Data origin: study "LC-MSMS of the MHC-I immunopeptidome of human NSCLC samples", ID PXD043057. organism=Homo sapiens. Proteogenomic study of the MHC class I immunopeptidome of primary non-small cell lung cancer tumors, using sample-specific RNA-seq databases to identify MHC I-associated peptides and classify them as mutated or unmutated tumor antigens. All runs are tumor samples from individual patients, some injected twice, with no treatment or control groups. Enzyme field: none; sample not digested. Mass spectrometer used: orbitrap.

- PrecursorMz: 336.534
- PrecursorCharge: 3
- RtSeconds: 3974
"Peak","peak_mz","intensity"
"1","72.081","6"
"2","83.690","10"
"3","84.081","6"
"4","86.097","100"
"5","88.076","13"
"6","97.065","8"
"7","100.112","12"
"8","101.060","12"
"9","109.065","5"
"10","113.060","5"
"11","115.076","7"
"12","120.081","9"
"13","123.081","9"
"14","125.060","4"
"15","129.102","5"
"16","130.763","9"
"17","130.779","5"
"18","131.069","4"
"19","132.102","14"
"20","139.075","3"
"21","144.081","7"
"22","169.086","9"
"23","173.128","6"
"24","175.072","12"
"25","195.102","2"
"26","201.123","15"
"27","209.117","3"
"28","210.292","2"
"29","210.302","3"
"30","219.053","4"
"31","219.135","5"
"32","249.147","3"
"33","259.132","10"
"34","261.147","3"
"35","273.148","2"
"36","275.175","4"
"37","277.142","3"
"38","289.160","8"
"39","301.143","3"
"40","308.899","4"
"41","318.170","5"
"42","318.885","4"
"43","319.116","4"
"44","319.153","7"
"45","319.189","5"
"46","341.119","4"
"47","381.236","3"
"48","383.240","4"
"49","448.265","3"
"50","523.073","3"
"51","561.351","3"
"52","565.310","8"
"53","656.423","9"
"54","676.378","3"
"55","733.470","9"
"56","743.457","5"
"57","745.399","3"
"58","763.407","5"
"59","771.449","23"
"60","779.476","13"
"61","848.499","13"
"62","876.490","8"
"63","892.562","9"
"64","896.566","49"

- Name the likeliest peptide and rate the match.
    DLRYKLSL | firm, 98%

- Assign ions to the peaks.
  84.08 -> imm K-17; 86.10 -> imm L/I; 132.10 -> y1; 201.12 -> a2; 219.14 -> y2; 381.24 -> y6-18(2+); 448.27 -> int RYK; 561.35 -> int LRYK; 676.38 -> b5; 771.45 -> b6-18; 779.48 -> y6; 848.50 -> a7; 876.49 -> b7; 892.56 -> y7

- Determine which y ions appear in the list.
  y1, y2, y6 and y7.